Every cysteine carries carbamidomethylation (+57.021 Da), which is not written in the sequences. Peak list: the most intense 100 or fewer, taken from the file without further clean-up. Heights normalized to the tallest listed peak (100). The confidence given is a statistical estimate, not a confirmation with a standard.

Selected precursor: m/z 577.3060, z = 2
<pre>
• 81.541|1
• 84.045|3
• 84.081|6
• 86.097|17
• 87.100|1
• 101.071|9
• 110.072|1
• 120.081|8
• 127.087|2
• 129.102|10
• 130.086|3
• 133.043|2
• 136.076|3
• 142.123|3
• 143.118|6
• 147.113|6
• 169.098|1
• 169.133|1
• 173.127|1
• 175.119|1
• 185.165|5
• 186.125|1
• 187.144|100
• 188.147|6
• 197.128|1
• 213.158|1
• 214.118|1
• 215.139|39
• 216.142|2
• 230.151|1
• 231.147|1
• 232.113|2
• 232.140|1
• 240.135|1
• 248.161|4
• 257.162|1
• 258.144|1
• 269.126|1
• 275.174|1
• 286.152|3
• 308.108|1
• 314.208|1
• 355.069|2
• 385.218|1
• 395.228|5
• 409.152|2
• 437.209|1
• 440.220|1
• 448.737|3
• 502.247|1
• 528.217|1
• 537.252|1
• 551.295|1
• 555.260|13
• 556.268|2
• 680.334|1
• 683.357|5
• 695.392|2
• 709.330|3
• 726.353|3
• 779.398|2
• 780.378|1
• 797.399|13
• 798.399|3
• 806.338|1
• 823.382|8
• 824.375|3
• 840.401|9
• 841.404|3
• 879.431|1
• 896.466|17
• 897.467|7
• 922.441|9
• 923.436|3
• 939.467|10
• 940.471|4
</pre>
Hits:
1. TLVNK(carb)CFTK - 85%
2. (carb)-TLVNKCFTK - 5%
Calculated monoisotopic mass: 1152.5961 Da
Share of listed intensity explained: 74%
Cleavages seen: 7 of 8
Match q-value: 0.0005
Order taken from the database: T1-L2
What each peak is (first sequence): 84.081 K-NH3 immonium, 86.097 L/I immonium, 87.100 L/I immonium 13C, 120.081 F immonium, 129.102 y1-H2O, 130.086 y1-NH3, 133.043 C(cam) immonium, 147.113 y1, 185.165 int. LV-CO, 186.125 int. VN-CO, 187.144 a2, 188.147 a2 13C, 197.128 b2-H2O, 213.158 int. LV, 214.118 int. VN, 215.139 b2, 216.142 b2 13C, 230.151 y2-H2O, 248.161 y2, 269.126 y4-H2O^2+, 286.152 int. NK(carb), 308.108 int. CF, 314.208 b3, 385.218 int. VNK(carb), 395.228 y3, 409.152 int. CFT, 537.252 y4-H2O, 555.260 y4, 556.268 y4 13C, 709.330 y5-NH3, 726.353 y5, 823.382 y6-NH3, 840.401 y6, 841.404 y6 13C, 922.441 y7-NH3, 923.436 y7-NH3 13C, 939.467 y7, 940.471 y7 13C

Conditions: The sample comes from Dreissena polymorpha. The protease here was trypsin. The experiment used Q Exactive HF as its mass spectrometer.